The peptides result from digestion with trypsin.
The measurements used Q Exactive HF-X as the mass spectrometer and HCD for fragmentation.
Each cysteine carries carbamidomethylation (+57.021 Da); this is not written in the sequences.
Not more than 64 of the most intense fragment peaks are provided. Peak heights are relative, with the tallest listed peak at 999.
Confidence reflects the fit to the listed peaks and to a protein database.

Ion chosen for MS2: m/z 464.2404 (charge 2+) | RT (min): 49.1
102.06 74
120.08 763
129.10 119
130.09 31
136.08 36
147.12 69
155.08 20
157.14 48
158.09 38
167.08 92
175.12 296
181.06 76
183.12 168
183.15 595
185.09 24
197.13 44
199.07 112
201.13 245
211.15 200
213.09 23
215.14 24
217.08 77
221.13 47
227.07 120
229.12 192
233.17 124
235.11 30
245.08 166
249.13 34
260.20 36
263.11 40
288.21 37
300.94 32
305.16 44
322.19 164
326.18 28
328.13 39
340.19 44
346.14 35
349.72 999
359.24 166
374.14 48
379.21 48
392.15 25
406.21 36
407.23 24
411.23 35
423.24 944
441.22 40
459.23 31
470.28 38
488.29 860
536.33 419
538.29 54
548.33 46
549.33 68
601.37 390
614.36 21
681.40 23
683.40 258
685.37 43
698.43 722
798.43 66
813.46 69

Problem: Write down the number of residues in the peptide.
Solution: A total of 7 residues.

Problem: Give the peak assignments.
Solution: 102.06 a1, 120.08 imm(F), 158.09 y1-NH3, 175.12 y1, 217.08 a2, 227.07 b2-H2O, 245.08 b2, 305.16 y2-NH3, 322.19 y2, 374.14 b3-H2O, 392.15 b3, 406.21 y3-NH3, 423.24 y3, 536.33 y4, 683.40 y5, 798.43 y6

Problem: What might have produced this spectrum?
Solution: EDFITFR - 99%
Likely interfering peptide: LDPIEALR, 2+, precursor 463.78. Ions: 229.12 b2, 288.21 y2, 326.18 b3, 359.24 y3, 488.29 y4, 601.37 y5, 698.43 y6, 813.46 y7